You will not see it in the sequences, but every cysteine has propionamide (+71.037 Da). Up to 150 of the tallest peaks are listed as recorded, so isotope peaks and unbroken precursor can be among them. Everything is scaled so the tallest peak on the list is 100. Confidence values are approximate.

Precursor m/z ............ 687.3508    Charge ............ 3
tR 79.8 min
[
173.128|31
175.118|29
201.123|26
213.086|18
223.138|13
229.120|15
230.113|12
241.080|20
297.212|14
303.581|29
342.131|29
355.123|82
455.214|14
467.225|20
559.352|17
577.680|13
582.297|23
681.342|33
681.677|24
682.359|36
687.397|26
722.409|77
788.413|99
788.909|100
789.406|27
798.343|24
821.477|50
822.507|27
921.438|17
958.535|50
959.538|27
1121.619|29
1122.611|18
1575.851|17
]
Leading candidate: QENLPDEIYHVYSLALR [very strong, 99%]
Chemical formula: C93H142N24O29 | Theoretical neutral mass: 2059.0375 Da | Error: -3.3 ppm | Explained intensity: 78% | Observed mass: 2059.031 Da
Marked peaks: {"173.13": "internal-SL-28", "175.12": "y1", "201.12": "internal-SL", "213.09": "internal-PD", "230.11": "a2", "241.08": "b2-17", "355.12": "b3-17", "467.23": "b4-18", "559.35": "y5", "582.30": "b5", "681.34": "precursor-18(3+)", "681.68": "precursor-18(3+) isotope", "682.36": "y11(2+)", "722.41": "y6", "788.41": "y13(2+)", "788.91": "y13(2+) isotope", "789.41": "y13(2+) 2nd isotope", "821.48": "y7", "921.44": "b8-18", "958.54": "y8", "959.54": "y8 isotope", "1121.62": "y9"}

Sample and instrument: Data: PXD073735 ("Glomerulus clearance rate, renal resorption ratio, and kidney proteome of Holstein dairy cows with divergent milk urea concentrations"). The sample was taken from Bos taurus. Recorded for this sample: strain: German Holstein; material: kidney cortex and medulla; medium: total mixed ration, 15% crude protein. The digestion used trypsin. For these measurements the instrument was Q Exactive HF.